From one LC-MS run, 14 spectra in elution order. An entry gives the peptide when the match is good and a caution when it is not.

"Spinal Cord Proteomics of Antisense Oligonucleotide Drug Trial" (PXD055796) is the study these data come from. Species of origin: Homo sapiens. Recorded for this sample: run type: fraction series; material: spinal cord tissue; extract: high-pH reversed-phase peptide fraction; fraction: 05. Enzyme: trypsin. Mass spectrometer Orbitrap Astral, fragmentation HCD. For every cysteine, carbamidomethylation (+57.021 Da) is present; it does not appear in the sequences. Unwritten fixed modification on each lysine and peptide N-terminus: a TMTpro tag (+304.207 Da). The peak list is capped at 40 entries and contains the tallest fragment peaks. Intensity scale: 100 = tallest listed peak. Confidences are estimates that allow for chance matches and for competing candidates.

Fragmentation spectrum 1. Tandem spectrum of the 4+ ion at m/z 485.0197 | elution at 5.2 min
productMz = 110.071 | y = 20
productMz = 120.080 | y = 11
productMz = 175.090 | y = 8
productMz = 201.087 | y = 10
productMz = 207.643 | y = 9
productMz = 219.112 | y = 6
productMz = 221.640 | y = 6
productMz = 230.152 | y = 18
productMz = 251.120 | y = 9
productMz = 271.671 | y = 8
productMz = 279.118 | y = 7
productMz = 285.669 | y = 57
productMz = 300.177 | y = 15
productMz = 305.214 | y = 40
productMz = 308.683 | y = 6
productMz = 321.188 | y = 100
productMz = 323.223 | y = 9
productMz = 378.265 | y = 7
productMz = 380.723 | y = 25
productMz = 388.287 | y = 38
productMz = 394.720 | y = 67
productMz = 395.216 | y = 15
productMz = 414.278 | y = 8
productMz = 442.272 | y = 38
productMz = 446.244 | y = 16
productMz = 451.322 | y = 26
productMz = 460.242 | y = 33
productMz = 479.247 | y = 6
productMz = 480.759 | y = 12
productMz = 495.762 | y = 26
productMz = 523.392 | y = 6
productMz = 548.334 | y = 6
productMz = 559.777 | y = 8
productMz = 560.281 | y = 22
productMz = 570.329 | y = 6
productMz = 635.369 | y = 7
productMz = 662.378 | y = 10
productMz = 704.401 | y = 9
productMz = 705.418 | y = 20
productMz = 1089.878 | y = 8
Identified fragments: 451.32 y1, 705.42 y4, 442.27 b1, 221.64 b1++, 570.33 b2, 285.67 b2++, 321.19 b3++, 394.72 b4++, 460.24 b5++, 495.76 b6++, 560.28 b7++, 548.33 y2-NH3, 414.28 a1, 480.76 p-NH3++++, 201.09 internal AE, 219.11 internal AF, 110.07 imm. H, 120.08 imm. F, 305.21 tag ion
ID: HQAFMAELAS(-h2o)NK
Certainty: medium
Close rivals: -

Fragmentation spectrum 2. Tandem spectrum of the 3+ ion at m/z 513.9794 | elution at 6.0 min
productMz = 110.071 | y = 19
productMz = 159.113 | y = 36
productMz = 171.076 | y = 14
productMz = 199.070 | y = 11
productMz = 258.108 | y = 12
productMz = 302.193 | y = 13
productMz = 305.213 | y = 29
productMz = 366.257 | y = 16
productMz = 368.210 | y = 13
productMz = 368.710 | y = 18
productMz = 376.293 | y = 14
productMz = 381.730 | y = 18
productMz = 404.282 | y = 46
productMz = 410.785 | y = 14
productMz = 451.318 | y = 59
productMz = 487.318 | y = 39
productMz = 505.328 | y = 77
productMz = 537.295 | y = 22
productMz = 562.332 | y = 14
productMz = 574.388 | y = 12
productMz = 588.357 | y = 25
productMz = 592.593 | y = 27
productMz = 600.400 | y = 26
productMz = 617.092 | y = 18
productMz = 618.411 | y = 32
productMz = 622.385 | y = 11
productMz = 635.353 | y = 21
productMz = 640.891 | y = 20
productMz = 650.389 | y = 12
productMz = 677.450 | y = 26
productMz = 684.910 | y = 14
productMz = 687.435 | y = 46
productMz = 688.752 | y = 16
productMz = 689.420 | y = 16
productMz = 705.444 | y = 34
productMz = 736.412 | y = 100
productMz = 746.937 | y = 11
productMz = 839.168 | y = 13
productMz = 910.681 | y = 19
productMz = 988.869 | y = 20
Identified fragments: 451.32 y1, 736.41 y4, 368.71 y4++, 404.28 b1, 505.33 b2, 618.41 b3, 705.44 b4, 302.19 y3-H2O++, 487.32 b2-H2O, 600.40 b3-H2O, 687.44 b4-H2O, 677.45 a4, 171.08 internal T(-h2o)S, 199.07 internal DT(-h2o), 305.21 tag ion
ID: VTISVDT(-h2o)SK
Certainty: very low
Close rivals: VTISVDTS(-h2o)K (very low); VTISVD(-h2o)TSK (very low)

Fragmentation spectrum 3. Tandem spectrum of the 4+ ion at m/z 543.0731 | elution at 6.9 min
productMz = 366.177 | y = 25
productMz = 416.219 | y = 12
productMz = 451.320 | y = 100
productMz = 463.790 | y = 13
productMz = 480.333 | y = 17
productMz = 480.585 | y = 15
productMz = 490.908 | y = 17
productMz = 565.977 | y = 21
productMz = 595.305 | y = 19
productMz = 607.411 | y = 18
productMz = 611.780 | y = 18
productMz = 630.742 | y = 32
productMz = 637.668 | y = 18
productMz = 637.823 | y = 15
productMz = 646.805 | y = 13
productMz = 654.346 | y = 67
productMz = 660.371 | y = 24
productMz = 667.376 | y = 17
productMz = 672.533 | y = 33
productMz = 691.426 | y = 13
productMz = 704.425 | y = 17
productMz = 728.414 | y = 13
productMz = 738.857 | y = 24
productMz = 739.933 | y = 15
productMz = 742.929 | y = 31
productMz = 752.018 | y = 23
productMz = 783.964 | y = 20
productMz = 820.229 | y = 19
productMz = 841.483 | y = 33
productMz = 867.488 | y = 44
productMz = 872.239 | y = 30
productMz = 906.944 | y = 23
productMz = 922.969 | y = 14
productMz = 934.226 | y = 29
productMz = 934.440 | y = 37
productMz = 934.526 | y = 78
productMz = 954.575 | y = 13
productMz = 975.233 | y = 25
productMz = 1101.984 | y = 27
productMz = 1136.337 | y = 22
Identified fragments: 451.32 y1, 607.41 y3, 704.43 b4, 841.48 b5, 954.58 b6, 660.37 b11++
ID: SLAQHIPGPGGIEGVK as its M+1 isotope
Certainty: medium
Close rivals: -

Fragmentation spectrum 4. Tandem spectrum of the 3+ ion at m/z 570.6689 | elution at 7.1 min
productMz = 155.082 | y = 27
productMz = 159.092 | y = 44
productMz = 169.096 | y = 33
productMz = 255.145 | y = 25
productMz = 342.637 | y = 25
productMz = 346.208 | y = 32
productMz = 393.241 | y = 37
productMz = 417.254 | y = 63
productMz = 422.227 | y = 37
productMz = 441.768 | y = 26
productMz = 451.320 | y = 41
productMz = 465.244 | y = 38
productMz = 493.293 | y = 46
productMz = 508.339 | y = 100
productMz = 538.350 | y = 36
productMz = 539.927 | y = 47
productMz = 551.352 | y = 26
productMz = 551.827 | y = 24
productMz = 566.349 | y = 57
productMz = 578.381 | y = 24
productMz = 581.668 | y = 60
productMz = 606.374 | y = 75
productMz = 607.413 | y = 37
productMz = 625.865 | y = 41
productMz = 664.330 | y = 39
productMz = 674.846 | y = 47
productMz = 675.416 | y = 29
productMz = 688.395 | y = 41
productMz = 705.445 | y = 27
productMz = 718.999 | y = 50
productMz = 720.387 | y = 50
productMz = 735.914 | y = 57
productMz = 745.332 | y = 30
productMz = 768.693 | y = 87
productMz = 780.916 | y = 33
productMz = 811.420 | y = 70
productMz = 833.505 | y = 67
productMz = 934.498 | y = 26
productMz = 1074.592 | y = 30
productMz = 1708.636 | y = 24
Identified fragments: 451.32 y1, 508.34 y2, 607.41 y3, 566.35 y9++, 465.24 b1, 934.50 b6
ID: CILAGDPAVGK as its M+1 isotope
Certainty: high
Close rivals: -
Calculated mass: 1707.9839 Da
Bond coverage: 6 of 10
Residues the ladder does not order: L3-D6, P7-A8

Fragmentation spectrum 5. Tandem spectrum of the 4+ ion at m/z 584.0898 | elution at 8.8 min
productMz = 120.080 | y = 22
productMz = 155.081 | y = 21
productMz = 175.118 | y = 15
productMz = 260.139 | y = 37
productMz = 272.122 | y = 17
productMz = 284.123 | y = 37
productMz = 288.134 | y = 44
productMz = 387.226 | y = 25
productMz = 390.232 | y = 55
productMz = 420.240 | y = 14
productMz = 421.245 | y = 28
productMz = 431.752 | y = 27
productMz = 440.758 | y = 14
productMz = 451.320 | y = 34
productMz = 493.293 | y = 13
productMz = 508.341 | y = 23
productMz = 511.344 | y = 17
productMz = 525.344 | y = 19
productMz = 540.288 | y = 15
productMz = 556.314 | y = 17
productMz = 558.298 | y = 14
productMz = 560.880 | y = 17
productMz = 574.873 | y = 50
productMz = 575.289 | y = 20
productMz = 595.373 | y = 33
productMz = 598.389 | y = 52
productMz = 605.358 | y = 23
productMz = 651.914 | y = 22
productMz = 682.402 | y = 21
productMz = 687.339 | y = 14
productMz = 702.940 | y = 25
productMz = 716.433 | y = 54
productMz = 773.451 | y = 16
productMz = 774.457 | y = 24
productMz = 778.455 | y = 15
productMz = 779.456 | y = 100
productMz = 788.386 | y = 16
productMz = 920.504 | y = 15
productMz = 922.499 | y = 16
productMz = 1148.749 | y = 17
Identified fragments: 175.12 y1, 558.30 y5, 687.34 y6, 788.39 y7, 525.34 b7++, 1148.75 b8, 574.87 b8++, 651.91 b10++, 716.43 b11++, 540.29 y5-H2O, 284.12 internal PGE
ID: LPRPLPAVPGELTEATPNR as its M+1 isotope
Certainty: fairly high
Close rivals: -
Calculated mass: 2331.3235 Da
Bond coverage: 8 of 18
Residues the ladder does not order: L1-A7, P9-G10, A15-N18

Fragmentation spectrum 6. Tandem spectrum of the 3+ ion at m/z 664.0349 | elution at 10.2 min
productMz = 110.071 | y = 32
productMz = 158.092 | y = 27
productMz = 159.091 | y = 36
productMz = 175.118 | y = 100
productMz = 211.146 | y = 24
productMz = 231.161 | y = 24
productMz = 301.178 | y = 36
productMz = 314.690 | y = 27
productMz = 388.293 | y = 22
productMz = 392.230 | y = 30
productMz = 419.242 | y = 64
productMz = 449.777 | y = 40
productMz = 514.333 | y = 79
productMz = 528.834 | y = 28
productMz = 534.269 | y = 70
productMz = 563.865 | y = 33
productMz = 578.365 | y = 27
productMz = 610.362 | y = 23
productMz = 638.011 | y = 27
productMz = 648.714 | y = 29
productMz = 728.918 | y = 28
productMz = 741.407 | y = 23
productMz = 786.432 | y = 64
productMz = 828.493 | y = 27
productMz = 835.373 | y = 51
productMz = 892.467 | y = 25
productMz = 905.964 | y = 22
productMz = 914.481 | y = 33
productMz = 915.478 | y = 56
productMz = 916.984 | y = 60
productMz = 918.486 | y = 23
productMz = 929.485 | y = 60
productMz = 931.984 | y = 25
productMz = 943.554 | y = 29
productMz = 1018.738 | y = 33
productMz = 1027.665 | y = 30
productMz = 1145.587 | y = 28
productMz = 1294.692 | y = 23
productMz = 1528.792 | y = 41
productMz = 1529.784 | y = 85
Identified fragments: 175.12 y1, 419.24 y3, 534.27 y4, 835.37 y6, 1528.79 y13, 231.16 b1++, 158.09 y1-NH3, 314.69 b3-NH3++, 828.49 b5-NH3, 159.09 imm. W, 1529.78 y13 M+1
ID: RPSVTPLVWDDMLR as its M+1 isotope
Certainty: low
Close rivals: -

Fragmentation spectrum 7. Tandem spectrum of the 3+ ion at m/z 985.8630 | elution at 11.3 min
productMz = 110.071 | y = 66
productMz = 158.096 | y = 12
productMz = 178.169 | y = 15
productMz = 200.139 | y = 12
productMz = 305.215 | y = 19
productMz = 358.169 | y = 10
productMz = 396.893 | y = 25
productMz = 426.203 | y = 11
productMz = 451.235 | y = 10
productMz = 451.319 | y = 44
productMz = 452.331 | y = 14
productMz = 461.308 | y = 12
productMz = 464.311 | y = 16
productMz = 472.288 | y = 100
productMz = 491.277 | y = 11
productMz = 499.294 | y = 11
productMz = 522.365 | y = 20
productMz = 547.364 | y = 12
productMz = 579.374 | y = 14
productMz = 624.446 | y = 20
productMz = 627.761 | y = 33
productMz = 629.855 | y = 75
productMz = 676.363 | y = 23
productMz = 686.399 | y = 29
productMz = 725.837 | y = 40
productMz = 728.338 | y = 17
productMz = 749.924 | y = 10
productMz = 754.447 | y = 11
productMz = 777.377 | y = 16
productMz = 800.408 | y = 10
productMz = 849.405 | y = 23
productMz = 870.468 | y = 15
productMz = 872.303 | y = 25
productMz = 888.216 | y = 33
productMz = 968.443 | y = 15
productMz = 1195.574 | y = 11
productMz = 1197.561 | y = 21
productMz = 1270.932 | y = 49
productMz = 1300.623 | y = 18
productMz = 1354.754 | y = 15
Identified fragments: 451.32 y1, 522.37 y2, 754.45 y4, 472.29 b5++, 629.86 b8++, 686.40 b9++, 1195.57 y8-H2O, 1354.75 b9-NH3, 110.07 imm. H, 305.22 tag ion
ID: ILHFQISDIQVSGQSEDMTAK
Certainty: medium
Close rivals: -

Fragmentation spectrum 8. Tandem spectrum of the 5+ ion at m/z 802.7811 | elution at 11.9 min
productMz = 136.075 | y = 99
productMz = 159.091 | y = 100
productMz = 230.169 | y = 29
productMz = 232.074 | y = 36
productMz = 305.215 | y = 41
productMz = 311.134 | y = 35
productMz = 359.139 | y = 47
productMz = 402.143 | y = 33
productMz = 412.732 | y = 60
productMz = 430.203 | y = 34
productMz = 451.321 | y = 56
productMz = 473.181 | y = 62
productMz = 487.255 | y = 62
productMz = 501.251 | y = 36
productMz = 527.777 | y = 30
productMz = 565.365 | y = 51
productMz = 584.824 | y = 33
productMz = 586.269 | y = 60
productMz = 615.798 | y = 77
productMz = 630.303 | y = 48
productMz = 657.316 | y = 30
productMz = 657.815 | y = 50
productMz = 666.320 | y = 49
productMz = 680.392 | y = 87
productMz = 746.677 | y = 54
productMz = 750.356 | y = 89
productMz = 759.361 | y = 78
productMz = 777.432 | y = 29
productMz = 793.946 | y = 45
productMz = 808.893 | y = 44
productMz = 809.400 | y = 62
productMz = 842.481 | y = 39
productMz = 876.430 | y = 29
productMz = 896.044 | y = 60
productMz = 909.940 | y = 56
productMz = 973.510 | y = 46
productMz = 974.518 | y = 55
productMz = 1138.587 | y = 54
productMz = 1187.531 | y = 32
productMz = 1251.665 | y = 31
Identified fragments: 451.32 y1, 565.37 y2, 680.39 y3, 1138.59 y8, 1251.67 y9, 842.48 b5, 973.51 b6, 487.26 b6++, 615.80 b8++, 666.32 b9++, 759.36 b10++, 808.89 b11++, 909.94 b13++, 1187.53 y20-NH3++, 412.73 b5-H2O++, 657.32 b9-H2O++, 750.36 b10-H2O++, 232.07 internal AC, 359.14 internal PCT, 402.14 internal PSGC, 473.18 internal PSGCA, 586.27 internal PSGCAI, 136.08 imm. Y, 159.09 imm. W, 305.22 tag ion, 657.82 b9-H2O++ M+1, 809.40 b11++ M+1, 974.52 b6 M+1
ID: EHAVTMPCTWVMACAYAPSGCAIACGGLDNK as its M+3 isotope
Certainty: fairly high
Close rivals: -
Calculated mass: 4005.8623 Da
Bond coverage: 12 of 30
Residues the ladder does not order: E1-T5, P7-C8, M12-A13, C14-A22, A24-L28

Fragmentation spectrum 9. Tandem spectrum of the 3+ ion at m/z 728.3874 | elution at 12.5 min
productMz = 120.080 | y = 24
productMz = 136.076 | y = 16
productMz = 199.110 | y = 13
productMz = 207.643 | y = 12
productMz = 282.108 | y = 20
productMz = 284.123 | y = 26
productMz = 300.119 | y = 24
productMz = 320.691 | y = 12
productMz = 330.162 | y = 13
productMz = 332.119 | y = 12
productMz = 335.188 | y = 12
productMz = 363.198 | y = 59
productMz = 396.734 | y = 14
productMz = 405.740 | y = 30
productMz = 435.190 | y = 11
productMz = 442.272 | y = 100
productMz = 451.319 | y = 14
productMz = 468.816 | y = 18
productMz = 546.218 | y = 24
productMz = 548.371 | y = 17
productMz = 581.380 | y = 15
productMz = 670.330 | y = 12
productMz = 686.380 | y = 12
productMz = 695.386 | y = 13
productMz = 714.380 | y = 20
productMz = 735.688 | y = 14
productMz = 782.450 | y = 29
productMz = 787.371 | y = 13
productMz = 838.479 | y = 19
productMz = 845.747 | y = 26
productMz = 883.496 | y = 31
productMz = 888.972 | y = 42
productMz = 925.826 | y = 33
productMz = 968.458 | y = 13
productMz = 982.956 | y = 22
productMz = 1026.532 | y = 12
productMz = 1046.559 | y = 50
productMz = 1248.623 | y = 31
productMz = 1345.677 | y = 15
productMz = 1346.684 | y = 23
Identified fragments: 335.19 y5++, 782.45 y6, 883.50 y7, 1046.56 y8, 1248.62 y10, 1345.68 y11, 442.27 b1, 363.20 b4++, 838.48 b5, 282.11 internal PSD-H2O, 284.12 internal PEG, 300.12 internal PSD, 120.08 imm. F, 136.08 imm. Y, 1346.68 y11 M+1
ID: HPEGLPSDYTISFLFR
Certainty: high
Close rivals: -
Calculated mass: 2182.1383 Da
Bond coverage: 8 of 15
Residues the ladder does not order: P2-G4, S7-D8, S12-R16

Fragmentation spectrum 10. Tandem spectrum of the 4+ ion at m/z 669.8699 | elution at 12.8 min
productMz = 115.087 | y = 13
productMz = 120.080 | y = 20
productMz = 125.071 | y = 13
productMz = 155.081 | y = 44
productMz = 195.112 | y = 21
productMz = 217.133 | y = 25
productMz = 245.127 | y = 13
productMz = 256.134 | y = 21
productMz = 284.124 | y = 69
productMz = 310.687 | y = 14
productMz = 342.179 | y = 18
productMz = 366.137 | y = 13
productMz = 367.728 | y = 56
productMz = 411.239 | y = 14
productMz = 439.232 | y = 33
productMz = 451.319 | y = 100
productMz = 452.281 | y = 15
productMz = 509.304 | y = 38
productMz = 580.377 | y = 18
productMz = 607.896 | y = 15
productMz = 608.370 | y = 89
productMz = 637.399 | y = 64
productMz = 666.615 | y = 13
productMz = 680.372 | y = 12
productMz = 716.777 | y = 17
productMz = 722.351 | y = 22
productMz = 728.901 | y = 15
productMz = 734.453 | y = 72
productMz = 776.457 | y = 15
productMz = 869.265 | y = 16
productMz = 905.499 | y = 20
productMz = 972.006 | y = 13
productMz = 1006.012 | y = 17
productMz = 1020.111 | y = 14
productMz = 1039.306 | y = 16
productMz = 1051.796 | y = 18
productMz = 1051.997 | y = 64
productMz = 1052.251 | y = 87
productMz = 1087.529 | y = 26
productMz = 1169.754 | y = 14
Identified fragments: 451.32 y1, 637.40 y2, 734.45 y3, 367.73 y3++, 452.28 b1, 509.30 b2, 608.37 b3, 776.46 b5, 905.50 b6, 310.69 y2-NH3++, 580.38 a3, 155.08 internal PG, 195.11 internal PP, 217.13 internal PF-CO, 245.13 internal PF, 284.12 internal PGE, 342.18 internal PPF, 439.23 internal PPPF, 120.08 imm. F
ID: FGVPAEGRTPPPFPGEPWK as its M+2 isotope
Certainty: fairly high
Close rivals: -
Calculated mass: 2673.4564 Da
Bond coverage: 8 of 18
Residues the ladder does not order: P4-A5, G7-E16

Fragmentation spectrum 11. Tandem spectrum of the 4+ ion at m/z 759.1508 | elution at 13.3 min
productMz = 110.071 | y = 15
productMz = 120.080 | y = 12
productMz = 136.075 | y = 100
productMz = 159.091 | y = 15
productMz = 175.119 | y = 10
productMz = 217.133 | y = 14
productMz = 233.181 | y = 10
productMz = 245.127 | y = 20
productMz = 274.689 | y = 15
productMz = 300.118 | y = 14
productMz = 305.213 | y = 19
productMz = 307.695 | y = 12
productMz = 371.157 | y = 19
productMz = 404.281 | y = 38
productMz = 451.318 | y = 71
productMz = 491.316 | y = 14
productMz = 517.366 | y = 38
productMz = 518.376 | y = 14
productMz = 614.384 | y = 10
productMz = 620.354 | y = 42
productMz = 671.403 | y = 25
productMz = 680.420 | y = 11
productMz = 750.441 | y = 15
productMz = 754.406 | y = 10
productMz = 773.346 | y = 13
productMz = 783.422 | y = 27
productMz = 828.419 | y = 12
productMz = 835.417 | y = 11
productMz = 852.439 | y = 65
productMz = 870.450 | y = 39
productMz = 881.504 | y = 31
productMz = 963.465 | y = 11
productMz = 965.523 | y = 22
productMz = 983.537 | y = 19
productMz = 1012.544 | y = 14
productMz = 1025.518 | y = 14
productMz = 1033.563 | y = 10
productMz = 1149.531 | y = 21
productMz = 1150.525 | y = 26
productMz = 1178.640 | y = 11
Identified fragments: 451.32 y1, 614.38 y2, 307.70 y2++, 671.40 y3, 1178.64 y8, 1025.52 y17++, 404.28 b1, 491.32 b2, 620.35 b3, 783.42 b4, 870.45 b5, 983.54 b6, 852.44 b5-H2O, 965.52 b6-H2O, 754.41 p-H2O++++, 217.13 internal PF-CO, 245.13 internal PF, 300.12 internal PSD, 371.16 internal PSDA, 120.08 imm. F, 136.08 imm. Y, 305.21 tag ion
ID: VSEYSLPSDATGPFVLSGYSGYK as its M+1 isotope
Certainty: fairly high
Close rivals: -
Calculated mass: 3031.5676 Da
Bond coverage: 10 of 22
Residues the ladder does not order: P7-V15, L16-S20

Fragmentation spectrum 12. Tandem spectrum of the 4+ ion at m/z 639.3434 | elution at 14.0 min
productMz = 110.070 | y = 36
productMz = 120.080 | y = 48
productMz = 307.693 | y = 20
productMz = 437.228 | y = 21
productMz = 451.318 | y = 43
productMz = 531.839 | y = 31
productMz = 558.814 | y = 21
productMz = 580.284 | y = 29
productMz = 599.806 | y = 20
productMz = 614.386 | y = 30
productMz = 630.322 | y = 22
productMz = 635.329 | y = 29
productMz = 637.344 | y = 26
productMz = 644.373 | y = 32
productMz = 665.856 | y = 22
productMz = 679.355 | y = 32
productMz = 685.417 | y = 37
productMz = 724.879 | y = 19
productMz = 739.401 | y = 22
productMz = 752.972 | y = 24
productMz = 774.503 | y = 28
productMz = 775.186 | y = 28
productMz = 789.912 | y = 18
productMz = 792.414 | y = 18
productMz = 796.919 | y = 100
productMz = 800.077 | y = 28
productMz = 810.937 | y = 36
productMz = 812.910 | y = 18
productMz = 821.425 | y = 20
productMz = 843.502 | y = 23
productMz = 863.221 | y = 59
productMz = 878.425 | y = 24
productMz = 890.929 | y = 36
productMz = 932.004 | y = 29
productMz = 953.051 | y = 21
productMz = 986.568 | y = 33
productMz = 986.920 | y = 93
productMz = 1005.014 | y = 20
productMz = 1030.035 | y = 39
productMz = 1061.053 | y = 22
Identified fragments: 451.32 y1, 614.39 y2, 307.69 y2++, 685.42 y3, 890.93 y12++, 774.50 b5, 821.43 b12++, 110.07 imm. H, 120.08 imm. F
ID: AIATLMSDEVFHDIAYK and a sodium ion in place of a proton (+21.982 Da), position not fixed by the fragments
Certainty: low
Close rivals: -

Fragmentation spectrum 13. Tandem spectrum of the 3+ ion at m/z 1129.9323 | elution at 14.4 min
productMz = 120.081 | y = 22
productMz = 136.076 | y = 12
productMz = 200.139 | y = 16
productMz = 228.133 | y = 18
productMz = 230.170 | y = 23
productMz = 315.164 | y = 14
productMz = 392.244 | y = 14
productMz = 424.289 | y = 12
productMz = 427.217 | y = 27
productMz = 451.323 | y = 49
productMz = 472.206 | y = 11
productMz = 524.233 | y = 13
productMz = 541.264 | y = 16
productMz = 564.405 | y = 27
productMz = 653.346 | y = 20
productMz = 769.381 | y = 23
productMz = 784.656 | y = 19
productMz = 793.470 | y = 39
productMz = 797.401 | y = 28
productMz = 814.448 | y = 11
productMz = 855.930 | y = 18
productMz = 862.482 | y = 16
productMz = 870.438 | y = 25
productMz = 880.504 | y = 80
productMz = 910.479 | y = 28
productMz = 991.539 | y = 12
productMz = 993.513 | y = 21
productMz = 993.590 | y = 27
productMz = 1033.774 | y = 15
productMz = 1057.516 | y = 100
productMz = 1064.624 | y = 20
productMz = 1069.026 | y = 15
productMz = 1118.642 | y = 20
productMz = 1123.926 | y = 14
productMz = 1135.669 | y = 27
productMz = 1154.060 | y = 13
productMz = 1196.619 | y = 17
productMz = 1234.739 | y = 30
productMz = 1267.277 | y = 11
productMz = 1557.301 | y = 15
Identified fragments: 451.32 y1, 564.41 y2, 793.47 y4, 880.50 y5, 993.59 y6, 1064.62 y7, 1135.67 y8, 1234.74 y9, 392.24 b1, 653.35 b4, 797.40 b6, 910.48 b7, 1057.52 b8, 862.48 y5-H2O, 1118.64 y8-NH3, 993.51 b8-CH4SO, 1123.93 p-H2O+++, 200.14 internal NL-CO, 228.13 internal NL, 315.16 internal SQV, 427.22 internal PSLE, 472.21 internal ENLD, 541.26 internal PSLEN
ID: SSSSGSLM(ox)PSLENLDLSQVAAISNDLK
Certainty: high
Close rivals: -
Calculated mass: 3386.7736 Da
Bond coverage: 13 of 26
Residues the ladder does not order: G5-S6, P9-Q18, N24-D25

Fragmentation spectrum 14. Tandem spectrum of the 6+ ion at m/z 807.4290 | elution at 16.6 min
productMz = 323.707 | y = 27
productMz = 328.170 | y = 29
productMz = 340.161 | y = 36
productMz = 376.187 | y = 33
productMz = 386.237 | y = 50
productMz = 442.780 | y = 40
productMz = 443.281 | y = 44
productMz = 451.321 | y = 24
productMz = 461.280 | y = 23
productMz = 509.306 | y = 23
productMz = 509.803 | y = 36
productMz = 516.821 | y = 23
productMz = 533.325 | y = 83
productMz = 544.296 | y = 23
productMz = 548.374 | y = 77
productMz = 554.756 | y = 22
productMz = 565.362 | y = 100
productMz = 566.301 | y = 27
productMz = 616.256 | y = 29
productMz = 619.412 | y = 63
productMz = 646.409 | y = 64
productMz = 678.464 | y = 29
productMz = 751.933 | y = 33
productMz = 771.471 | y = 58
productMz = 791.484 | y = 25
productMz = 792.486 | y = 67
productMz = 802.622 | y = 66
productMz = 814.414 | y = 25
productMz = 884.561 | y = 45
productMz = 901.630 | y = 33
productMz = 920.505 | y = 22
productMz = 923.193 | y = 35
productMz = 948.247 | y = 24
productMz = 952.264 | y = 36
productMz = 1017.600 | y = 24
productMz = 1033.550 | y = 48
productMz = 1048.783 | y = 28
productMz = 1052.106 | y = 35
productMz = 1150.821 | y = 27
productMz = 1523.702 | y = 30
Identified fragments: 451.32 y1, 565.36 y2, 792.49 y4, 1017.60 y6, 509.31 y6++, 533.33 b2, 646.41 b3, 1033.55 b7, 328.17 internal PMV, 340.16 internal NPQ, 509.80 y6++ M+1
ID: DLIADSNPMVVANAVAALSEISESHPNSNLLDLNPQNINK as its M+3 isotope
Certainty: very low
Close rivals: DLIADSNPMVVANAVAALSEISESHPNSN(deam)LLDLNPQNINK as its M+2 isotope (very low); DLIADSNPMVVAN(deam)AVAALSEISESHPNSNLLDLNPQNINK as its M+2 isotope (very low); DLIADSNPMVVANAVAALSEISESHPN(deam)SNLLDLNPQNINK as its M+2 isotope (very low)